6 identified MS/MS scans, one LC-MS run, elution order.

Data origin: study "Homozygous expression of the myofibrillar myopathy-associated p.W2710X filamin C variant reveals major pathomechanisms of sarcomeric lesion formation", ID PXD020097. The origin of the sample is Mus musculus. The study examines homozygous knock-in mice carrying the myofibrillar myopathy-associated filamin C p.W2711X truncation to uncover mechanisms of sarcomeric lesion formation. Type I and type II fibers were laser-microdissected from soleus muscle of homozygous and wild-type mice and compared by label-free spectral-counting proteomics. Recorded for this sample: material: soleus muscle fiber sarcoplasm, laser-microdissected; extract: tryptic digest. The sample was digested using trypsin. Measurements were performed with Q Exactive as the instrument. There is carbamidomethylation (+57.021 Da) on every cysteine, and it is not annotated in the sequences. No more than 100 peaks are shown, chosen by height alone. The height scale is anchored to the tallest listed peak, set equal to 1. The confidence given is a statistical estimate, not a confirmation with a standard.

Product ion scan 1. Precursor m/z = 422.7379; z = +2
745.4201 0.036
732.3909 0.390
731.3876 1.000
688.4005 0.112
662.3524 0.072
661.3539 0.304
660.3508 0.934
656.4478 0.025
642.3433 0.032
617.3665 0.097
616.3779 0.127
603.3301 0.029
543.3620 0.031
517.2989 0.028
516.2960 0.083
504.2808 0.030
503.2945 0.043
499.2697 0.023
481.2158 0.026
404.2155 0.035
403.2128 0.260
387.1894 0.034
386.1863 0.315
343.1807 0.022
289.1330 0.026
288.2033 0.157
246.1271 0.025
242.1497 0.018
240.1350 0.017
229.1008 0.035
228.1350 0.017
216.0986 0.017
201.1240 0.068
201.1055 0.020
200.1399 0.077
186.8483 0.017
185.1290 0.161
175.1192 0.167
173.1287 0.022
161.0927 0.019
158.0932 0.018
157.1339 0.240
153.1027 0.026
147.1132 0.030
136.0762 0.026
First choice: IAGSLPMR
Confidence: 99%
PTMs: none; Chemical formula: C36H65N11O10S; Mass error: -2.9 ppm; From protein: Titin (Ttn, A2ASS6); Residues the ladder does not order: P6-M7
Ion assignments: 175.1192 y1, 403.2128 y3, 516.2960 y4, 603.3301 y5, 660.3508 y6, 731.3876 y7, 185.1290 b2, 242.1497 b3, 158.0932 y1-NH3, 289.1330 y2-NH3, 386.1863 y3-NH3, 499.2697 y4-NH3, 642.3433 y6-H2O, 157.1339 a2, 173.1287 SL-CO internal, 201.1055 PM-CO internal, 201.1240 SL internal, 216.0986 AGS internal, 229.1008 PM internal, 387.1894 y3-NH3 iso1, 404.2155 y3 iso1, 517.2989 y4 iso1, 661.3539 y6 iso1, 662.3524 y6 iso2, 732.3909 y7 iso1

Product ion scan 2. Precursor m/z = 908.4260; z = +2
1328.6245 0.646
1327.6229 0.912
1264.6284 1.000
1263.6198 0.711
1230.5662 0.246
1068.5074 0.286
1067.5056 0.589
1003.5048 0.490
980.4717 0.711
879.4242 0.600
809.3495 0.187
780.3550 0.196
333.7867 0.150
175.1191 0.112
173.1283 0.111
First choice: ISSSNPYSTVTM(ox)DELR
Confidence: 90%
PTMs: oxidation on M12; Chemical formula: C75H122N20O30S; Mass error: +1.0 ppm; From protein: Alpha-actinin-2 (Actn2, Q9JI91); Residues the ladder does not order: I1-N5, T11-L15
Ion assignments: 175.1191 y1, 780.3550 y6, 879.4242 y7, 980.4717 y8, 1067.5056 y9, 1230.5662 y10, 1327.6229 y11, 1003.5048 y9-CH4SO, 1263.6198 y11-CH4SO, 173.1283 a2, 1068.5074 y9 iso1, 1264.6284 y11-CH4SO iso1, 1328.6245 y11 iso1

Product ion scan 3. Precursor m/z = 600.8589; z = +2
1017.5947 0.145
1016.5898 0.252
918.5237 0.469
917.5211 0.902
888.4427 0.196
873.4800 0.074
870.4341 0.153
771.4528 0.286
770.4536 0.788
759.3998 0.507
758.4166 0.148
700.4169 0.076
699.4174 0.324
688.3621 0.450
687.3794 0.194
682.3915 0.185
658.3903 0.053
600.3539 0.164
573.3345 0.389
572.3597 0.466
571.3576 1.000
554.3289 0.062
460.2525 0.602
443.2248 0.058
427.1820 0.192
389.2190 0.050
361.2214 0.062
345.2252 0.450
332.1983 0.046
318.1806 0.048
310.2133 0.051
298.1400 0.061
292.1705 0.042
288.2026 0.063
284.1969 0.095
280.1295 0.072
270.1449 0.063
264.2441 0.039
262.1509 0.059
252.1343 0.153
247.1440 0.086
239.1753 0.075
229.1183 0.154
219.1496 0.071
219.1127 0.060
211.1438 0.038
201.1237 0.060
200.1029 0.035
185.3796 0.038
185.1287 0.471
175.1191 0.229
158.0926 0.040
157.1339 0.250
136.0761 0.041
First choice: LAVFAQPIVSR
Confidence: 99%
PTMs: none; Chemical formula: C56H93N15O14; Mass error: +0.5 ppm; From protein: Ryanodine receptor 1 (Ryr1, E9PZQ0); Residues the ladder does not order: L1-A2, P7-I8
Ion assignments: 175.1191 y1, 262.1509 y2, 361.2214 y3, 571.3576 y5, 699.4174 y6, 770.4536 y7, 917.5211 y8, 1016.5898 y9, 185.1287 b2, 284.1969 b3, 158.0926 y1-NH3, 554.3289 y5-NH3, 682.3915 y6-NH3, 157.1339 a2, 200.1029 AQ internal, 211.1438 PI internal, 219.1127 FA internal, 219.1496 VF-CO internal, 247.1440 VF internal, 310.2133 PIV internal, 318.1806 AVF internal, 389.2190 AVFA internal, 572.3597 y5 iso1, 700.4169 y6 iso1, 771.4528 y7 iso1, 918.5237 y8 iso1, 1017.5947 y9 iso1

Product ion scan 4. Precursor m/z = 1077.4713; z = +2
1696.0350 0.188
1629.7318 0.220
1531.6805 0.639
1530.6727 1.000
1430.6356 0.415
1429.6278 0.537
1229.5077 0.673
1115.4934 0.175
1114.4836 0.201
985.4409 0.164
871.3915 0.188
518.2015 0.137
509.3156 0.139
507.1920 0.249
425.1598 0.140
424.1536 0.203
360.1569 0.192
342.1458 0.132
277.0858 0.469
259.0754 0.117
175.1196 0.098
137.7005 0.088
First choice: M(ox)EFTVTSLDENQEYEFR
Confidence: 99%
PTMs: oxidation on M1; Chemical formula: C93H136N22O35S; Mass error: +1.0 ppm; From protein: Titin (Ttn, A2ASS6); Residues the ladder does not order: M1-E2, S7-L8, Q12-F16
Ion assignments: 175.1196 y1, 871.3915 y6, 985.4409 y7, 1114.4836 y8, 1229.5077 y9, 1429.6278 y11, 1530.6727 y12, 1629.7318 y13, 277.0858 b2, 424.1536 b3, 259.0754 b2-H2O, 360.1569 b3-CH4SO, 507.1920 b4-H2O, 1115.4934 y8 iso1, 1430.6356 y11 iso1, 1531.6805 y12 iso1

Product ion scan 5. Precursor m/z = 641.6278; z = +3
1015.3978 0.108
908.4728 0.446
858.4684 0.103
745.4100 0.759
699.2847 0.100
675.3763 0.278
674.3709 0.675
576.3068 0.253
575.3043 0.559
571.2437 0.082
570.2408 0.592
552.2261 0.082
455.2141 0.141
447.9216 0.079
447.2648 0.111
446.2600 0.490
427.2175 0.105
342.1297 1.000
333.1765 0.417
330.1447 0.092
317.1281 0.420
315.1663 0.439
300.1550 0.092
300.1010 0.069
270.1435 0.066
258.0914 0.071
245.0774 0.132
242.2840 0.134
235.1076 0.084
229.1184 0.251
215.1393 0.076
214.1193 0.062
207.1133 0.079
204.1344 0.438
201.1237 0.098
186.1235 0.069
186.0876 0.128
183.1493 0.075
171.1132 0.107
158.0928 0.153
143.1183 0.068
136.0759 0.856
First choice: NAMPEDIDEYAVEIEGK
Confidence: 99%
PTMs: none; Chemical formula: C82H127N19O32S; Mass error: +0.0 ppm; From protein: Titin (Ttn, A2ASS6); Residues the ladder does not order: N1-A2, P4-E9, G16-K17
Ion assignments: 204.1344 y2, 333.1765 y3, 446.2600 y4, 575.3043 y5, 674.3709 y6, 745.4100 y7, 908.4728 y8, 186.0876 b2, 317.1281 b3, 1015.3978 b9, 186.1235 y2-H2O, 315.1663 y3-H2O, 300.1010 b3-NH3, 158.0928 a2, 143.1183 AV-CO internal, 171.1132 AV internal, 201.1237 DI-CO internal, 207.1133 YA-CO internal, 229.1184 DI internal, 235.1076 YA internal, 245.0774 ED internal, 300.1550 AVE internal, 342.1297 PED internal, 455.2141 PEDI internal, 570.2408 PEDID internal, 699.2847 PEDIDE internal, 136.0759 imm. Y, 447.2648 y4 iso1, 571.2437 PEDID internal iso1, 576.3068 y5 iso1, 675.3763 y6 iso1

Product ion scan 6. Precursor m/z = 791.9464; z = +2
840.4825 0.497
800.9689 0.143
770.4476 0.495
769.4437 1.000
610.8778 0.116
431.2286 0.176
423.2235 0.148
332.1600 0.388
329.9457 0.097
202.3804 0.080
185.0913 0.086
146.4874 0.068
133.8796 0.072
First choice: SPFVVNVAPPLDLSK
Confidence: 90%
PTMs: none; Chemical formula: C74H119N17O21; Mass error: +1.0 ppm; From protein: Filamin-C (Flnc, Q8VHX6); Residues the ladder does not order: S1-P2, V5-V7, P9-K15
Ion assignments: 769.4437 y7, 840.4825 y8, 185.0913 b2, 332.1600 b3, 431.2286 b4, 423.2235 PPLD internal, 770.4476 y7 iso1